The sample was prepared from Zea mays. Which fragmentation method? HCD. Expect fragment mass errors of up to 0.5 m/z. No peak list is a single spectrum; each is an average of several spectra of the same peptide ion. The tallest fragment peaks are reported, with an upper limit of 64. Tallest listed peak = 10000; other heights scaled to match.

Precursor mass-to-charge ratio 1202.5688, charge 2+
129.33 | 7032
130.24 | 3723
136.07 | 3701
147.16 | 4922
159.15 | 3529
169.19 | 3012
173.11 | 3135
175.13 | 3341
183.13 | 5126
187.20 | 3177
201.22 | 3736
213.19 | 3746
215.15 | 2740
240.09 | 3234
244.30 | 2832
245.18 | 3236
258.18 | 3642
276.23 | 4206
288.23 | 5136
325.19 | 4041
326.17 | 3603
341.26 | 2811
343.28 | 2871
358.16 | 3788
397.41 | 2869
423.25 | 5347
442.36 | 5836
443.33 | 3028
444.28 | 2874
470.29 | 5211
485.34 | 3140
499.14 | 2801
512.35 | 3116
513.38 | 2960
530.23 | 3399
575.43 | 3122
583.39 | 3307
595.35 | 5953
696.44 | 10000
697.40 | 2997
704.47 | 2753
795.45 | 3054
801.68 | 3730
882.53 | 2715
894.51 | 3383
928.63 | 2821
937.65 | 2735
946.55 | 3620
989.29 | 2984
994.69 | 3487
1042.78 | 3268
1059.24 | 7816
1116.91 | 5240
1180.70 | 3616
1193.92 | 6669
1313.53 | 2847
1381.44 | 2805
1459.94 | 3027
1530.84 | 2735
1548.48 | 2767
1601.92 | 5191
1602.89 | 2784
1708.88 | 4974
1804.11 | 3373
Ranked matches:
#1 TADELASDAAFFRDVVTGDFEK (firm, 99%)
Molecular formula: C106H158N26O38 | Calculated monoisotopic mass: 2403.1230 Da | Backbone bonds with an ion: 15 of 21 | Species: Zea mays | Order not fixed by the main ion series: T1-A2, S7-D8, F11-D14, G18-D19
Explained peaks:
  147.16 y1
  173.11 b2
  276.23 y2
  288.23 b3
  423.25 y3
  512.35 b5-H2O
  530.23 b5
  583.39 b6-H2O
  595.35 y5
  696.44 y6
  697.40 y6 iso1
  795.45 y7
  801.68 y14++
  894.51 y8
  994.69 y18++
  1059.24 y19++
  1116.91 y20++
  1193.92 prec-H2O++
  1459.94 y12
  1530.84 y13
  1601.92 y14
  1602.89 y14 iso1
  1708.88 b16
  1804.11 y16